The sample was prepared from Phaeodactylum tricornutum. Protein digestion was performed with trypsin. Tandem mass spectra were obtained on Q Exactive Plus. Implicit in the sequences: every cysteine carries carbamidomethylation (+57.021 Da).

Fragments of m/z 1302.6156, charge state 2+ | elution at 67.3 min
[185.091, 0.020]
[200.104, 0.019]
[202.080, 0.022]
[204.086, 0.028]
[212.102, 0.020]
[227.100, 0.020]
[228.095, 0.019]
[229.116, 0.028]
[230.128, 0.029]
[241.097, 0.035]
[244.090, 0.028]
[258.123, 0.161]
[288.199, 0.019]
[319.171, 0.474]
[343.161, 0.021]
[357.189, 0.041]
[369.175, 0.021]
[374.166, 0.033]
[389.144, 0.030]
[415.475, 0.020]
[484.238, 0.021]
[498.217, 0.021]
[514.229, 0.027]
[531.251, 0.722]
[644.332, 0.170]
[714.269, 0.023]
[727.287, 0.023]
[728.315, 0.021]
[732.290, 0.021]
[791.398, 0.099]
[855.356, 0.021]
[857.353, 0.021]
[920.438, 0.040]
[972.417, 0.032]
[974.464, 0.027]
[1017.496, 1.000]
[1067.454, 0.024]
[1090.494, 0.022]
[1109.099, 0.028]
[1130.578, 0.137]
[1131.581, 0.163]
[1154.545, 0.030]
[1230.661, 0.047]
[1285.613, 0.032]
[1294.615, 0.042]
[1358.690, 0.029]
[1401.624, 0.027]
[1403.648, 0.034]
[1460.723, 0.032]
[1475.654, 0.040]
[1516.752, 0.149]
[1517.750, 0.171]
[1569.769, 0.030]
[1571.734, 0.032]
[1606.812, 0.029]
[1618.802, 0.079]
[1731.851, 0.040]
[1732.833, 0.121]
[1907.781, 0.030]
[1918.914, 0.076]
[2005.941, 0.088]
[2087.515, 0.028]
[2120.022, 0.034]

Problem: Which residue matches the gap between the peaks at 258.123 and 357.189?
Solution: Difference 99.066, in line with valine (V) (residue mass 99.068).

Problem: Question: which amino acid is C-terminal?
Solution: Residue: arginine (R).

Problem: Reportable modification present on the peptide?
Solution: No, none.

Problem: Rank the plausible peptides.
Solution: WAVENSGENTGTEVIPEFIPDGSR [99%]

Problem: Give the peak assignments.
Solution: y9 1017.496, y5 531.251, y3 319.171, y14 13C 1517.750, y6 644.332, y10 13C 1131.581, b2 258.123, y14 1516.752, y10 1130.578, y7 791.398, b3 357.189, y16 1731.851, y8 920.438, internal PEF 374.166, a2 230.128, y12 1358.690, internal EN 244.090, internal VE 229.116, y5-NH3 514.229, internal NS 202.080, b8-H2O 855.356, internal VEN 343.161, internal PE 227.100

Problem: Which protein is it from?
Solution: Uncharacterized protein (PTTT1_LOCUS16749, A0A8J9STN8), residues 19 to 42.